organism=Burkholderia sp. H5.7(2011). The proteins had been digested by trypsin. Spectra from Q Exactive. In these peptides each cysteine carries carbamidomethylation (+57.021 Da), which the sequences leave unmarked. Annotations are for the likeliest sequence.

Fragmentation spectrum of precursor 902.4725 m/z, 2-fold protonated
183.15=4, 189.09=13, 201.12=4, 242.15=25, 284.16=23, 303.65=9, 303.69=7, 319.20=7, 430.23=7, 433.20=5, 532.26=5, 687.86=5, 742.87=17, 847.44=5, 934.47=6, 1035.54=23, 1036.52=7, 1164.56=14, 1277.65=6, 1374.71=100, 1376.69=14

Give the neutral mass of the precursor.
It is 1802.930 Da, since (m/z − 1.00728) × 2 gives that value.

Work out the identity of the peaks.
433.20: y3 | 847.44: y7 | 934.47: y8 | 1035.54: y9 | 1164.56: y10 | 1277.65: y11 | 1374.71: y12 | 687.86: y12++ | 189.09: b2 | 430.23: b4 | 742.87: y13-H2O++ | 284.16: b3-H2O | 201.12: int(SI) | 242.15: int(IQ)

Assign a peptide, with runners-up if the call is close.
{"TSIQPIETSTTLVEER": 0.99}

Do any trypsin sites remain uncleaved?
Missed sites: 0.

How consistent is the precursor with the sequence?
We calculate m/z 902.4704, so the error is +2.4 ppm.